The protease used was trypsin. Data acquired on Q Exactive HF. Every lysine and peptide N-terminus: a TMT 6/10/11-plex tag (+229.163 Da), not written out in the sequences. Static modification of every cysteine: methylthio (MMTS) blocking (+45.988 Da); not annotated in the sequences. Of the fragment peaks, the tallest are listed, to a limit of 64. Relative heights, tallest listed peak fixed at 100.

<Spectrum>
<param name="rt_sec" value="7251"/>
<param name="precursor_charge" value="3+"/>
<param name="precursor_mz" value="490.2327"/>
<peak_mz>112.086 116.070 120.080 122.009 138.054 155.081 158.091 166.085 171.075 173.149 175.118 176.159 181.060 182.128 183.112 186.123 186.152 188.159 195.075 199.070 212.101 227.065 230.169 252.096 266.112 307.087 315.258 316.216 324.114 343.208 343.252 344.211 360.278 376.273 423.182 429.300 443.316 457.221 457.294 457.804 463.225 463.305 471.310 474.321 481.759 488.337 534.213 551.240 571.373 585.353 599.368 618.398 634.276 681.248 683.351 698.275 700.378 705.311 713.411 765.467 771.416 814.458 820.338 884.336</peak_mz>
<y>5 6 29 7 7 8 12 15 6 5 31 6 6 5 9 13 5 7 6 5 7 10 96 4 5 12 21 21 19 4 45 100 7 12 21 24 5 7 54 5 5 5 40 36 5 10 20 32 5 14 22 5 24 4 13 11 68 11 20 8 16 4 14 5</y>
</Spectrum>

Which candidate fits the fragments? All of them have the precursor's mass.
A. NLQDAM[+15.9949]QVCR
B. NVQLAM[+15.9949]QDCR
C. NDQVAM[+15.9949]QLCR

A = NLQDAM[+15.9949]QVCR.

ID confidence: 99%
Peak annotations:
- imm. R-NH3, 112.086
- y1-NH3, 158.091
- y1, 175.118
- cleaved tag, 230.169
- y2-NH3, 307.087
- a1, 316.216
- y2, 324.114
- b1, 344.211
- y3, 423.182
- a2, 429.300
- b2, 457.294
- y4-NH3, 534.213
- y4, 551.240
- b3, 585.353
- y5-CH4SO, 634.276
- y5-NH3, 681.248
- b4-NH3, 683.351
- y5, 698.275
- b4, 700.378
- y6-CH4SO, 705.311
- b5, 771.416
- y7-CH4SO, 820.338
- y7, 884.336